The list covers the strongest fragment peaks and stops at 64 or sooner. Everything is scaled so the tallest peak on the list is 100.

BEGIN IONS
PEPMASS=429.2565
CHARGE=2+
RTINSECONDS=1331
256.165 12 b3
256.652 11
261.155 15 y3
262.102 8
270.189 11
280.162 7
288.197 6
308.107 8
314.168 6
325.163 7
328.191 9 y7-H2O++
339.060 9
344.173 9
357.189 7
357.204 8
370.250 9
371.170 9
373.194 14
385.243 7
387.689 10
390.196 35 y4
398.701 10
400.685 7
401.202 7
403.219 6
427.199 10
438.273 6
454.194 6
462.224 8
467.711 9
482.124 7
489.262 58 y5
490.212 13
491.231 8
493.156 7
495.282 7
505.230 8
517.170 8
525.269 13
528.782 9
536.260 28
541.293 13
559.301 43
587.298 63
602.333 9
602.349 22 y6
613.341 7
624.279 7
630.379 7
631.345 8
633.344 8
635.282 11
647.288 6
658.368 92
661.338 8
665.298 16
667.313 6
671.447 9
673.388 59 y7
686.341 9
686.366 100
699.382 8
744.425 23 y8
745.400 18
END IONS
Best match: LAALVEGGK, 99%
Modified residues: none | Explained intensity: 23% | Bonds covered: 6 of 8 | Residues the ladder does not order: G7-K9

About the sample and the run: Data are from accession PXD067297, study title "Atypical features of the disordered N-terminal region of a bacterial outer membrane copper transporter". The biological material was derived from Caulobacter vibrioides NA1000. Conditions of this sample: strain: NA1000; medium: PYE. The protease here was trypsin. The mass spectrometer used for acquisition was timsTOF Pro.